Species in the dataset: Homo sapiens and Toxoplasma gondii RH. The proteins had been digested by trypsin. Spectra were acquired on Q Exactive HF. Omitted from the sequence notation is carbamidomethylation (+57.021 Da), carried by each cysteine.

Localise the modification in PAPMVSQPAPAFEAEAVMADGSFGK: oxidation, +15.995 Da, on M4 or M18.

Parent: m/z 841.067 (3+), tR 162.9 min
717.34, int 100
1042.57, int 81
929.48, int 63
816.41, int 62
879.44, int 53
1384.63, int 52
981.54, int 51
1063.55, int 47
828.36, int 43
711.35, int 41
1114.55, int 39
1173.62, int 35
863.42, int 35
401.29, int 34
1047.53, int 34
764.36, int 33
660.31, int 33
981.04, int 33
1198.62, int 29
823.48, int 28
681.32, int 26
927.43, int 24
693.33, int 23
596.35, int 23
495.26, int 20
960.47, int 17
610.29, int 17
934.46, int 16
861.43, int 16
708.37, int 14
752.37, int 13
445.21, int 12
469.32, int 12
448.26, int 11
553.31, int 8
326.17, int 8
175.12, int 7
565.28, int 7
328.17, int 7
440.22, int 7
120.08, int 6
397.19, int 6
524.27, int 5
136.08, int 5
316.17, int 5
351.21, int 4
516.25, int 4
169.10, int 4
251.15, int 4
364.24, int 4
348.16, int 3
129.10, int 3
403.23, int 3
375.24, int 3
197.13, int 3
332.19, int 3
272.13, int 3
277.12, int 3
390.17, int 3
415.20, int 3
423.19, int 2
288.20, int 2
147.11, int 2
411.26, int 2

The modification is assigned to M18: PAPMVSQPAPAFEAEAVM(ox)ADGSFGK. The modification must be on M18, not on M4, to fit b7 at 711.35, y8 at 828.36 and b9 at 879.44.

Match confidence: almost certain, 99%
Assigned peaks: 120.08: F immonium; 129.10: y1-H2O; 147.11: y1; 169.10: b2; 272.13: int. AEA; 316.17: int. PAF; 328.17: int. PMV; 348.16: int. AFE; 351.21: y3; 397.19: b4; 445.21: int. PAFE; 495.26: y5; 516.25: int. PAFEA; 565.28: b6-H2O; 610.29: y6; 681.32: y7; 693.33: b7-H2O; 711.35: b7; 764.36: y8-CH4SO; 828.36: y8; 861.43: b9-H2O; 879.44: b9; 927.43: y9; 1047.53: b11
Probable second peptide in the scan: GFYDGVLLVGPCAGQK (2+), giving 332.19: y3; 403.23: y4; 660.31: y6; 717.34: y7; 752.37: b7; 816.41: y8; 1042.57: y10